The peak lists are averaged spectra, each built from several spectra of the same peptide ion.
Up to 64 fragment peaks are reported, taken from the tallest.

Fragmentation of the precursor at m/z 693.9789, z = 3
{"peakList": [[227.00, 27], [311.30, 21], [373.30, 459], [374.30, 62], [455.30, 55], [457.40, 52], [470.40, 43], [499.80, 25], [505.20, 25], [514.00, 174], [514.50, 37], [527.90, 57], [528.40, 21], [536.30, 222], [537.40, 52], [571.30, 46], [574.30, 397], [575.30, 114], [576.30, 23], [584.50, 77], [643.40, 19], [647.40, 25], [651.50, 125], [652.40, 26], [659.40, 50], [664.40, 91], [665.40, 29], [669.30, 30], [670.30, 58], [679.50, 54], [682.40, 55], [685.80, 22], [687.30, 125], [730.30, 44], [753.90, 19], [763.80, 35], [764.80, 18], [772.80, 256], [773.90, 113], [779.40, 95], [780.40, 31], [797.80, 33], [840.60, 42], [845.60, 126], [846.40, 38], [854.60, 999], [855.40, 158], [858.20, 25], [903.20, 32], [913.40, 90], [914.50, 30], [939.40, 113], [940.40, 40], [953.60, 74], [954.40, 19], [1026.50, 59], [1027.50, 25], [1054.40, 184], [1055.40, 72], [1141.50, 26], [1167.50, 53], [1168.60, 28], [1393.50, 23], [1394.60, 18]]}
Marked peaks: 373.30: y_3, 536.30: y_4, 664.40: y_5, 779.40: y_6, 939.40: y_7, 470.40: y_7(2+), 1054.40: y_8, 527.90: y_8(2+), 1167.50: y_9, 584.50: y_9(2+), 1393.50: y_11, 574.30: b_4, 687.30: b_5, 913.40: b_7, 457.40: b_7(2+), 1026.50: b_8, 514.00: b_8(2+), 1141.50: b_9, 571.30: b_9(2+), 651.50: b_10(2+), 772.80: b_12(2+), 854.60: b_13(2+), 953.60: b_15(2+), 647.40: y_5-NH3, 669.30: b_5-H2O, 670.30: b_5-NH3, 763.80: b_12-H2O(2+), 845.60: b_13-H2O(2+), 374.30: y_3 13C, 537.40: y_4 13C, 575.30: b_4 13C, 665.40: y_5 13C, 780.40: y_6 13C, 914.50: b_7 13C, 940.40: y_7 13C, 1027.50: b_8 13C, 1055.40: y_8 13C, 1168.60: y_9 13C, 1394.60: y_11 13C
Best match: C(cam)RQEIPEIDC(cam)DQYPTR
Est. probability: 0.99
PTMs: carbamidomethylation on C1 and carbamidomethylation on C10
Monoisotopic mass: 2078.9150 Da
Backbone bonds with an ion: 10 of 15
Source protein: Ovoinhibitor (SPINK5, P10184)
Location: 261-276
Organism: Gallus gallus

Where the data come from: Taxonomy: Gallus gallus. Fragmentation technique: CID. Fragment masses are of low resolution, good to about 0.5 m/z.